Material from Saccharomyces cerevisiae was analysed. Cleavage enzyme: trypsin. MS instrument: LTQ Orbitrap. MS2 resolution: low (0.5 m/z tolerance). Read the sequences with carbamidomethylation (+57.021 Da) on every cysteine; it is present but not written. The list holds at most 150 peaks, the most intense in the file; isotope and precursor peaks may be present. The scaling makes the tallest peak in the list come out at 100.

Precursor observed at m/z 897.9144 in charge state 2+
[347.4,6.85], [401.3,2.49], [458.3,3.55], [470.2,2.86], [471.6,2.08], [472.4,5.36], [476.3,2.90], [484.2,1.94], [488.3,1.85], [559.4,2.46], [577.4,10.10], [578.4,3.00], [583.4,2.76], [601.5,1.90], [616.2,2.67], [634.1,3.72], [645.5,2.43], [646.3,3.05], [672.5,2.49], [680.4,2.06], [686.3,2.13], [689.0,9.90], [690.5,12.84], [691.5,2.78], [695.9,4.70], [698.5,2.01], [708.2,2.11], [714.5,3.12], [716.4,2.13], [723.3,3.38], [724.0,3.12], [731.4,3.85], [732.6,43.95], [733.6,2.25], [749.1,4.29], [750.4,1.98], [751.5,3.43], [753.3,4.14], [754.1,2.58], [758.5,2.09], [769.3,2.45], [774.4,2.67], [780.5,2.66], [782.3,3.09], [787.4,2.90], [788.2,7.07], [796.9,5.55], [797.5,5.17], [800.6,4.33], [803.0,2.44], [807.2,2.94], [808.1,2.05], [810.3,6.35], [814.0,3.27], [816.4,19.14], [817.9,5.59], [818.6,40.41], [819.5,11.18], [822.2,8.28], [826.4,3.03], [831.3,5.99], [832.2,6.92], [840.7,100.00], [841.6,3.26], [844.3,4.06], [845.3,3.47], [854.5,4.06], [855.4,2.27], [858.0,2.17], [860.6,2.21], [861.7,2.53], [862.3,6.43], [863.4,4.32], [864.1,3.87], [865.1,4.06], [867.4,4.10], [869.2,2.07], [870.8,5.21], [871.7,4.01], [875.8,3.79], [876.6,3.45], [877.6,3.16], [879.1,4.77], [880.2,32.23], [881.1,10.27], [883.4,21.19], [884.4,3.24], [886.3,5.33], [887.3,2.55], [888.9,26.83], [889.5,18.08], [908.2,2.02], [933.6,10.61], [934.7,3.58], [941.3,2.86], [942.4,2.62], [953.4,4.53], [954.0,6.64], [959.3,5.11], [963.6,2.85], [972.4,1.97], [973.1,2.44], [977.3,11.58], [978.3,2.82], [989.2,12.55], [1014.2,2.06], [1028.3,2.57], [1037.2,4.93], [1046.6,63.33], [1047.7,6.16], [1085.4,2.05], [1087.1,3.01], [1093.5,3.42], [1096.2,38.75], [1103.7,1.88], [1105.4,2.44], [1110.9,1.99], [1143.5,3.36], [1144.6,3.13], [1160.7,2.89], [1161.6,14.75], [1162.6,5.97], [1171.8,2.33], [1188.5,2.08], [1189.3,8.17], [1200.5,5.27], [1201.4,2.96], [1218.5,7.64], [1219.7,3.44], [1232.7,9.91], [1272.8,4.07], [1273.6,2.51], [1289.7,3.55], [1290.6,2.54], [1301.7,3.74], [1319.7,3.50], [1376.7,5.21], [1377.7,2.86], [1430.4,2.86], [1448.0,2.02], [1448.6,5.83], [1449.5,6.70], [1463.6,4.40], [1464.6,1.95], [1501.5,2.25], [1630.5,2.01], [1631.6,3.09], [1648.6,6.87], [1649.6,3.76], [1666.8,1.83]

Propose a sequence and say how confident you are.
DSESSQDLDKLTEAEK
Reliability: high
Alternatives: none

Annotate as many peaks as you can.
| m/z | ion |
|---|---|
| 347.4 | y3+ |
| 476.3 | y4+ |
| 577.4 | y5+ |
| 690.5 | y6+ |
| 818.6 | y7+ |
| 933.6 | y8+ |
| 1046.6 | y9+ |
| 1161.6 | y10+ |
| 1289.7 | y11+ |
| 1376.7 | y12+ |
| 689.0 | y12++ |
| 732.6 | y13++ |
| 840.7 | y15++ |
| 862.3 | b8+ |
| 977.3 | b9+ |
| 1105.4 | b10+ |
| 1218.5 | b11+ |
| 1319.7 | b12+ |
| 488.3 | b5-H2O+ |
| 616.2 | b6-H2O+ |
| 731.4 | b7-H2O+ |
| 1200.5 | b11-H2O+ |
| 1301.7 | b12-H2O+ |
| 888.9 | p-H2O++ |
| 578.4 | y5+ isotope |
| 691.5 | y6+ isotope |
| 819.5 | y7+ isotope |
| 863.4 | b8+ isotope |
| 934.7 | y8+ isotope |
| 978.3 | b9+ isotope |
| 1047.7 | y9+ isotope |
| 1162.6 | y10+ isotope |
| 1201.4 | b11-H2O+ isotope |
| 1290.6 | y11+ isotope |
| 1377.7 | y12+ isotope |

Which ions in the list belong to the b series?
b8, b9, b10, b11 and b12.

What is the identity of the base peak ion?
m/z 840.7 is identified as y15++, representing the last 15 residues (SESSQDLDKLTEAEK), charge 2+.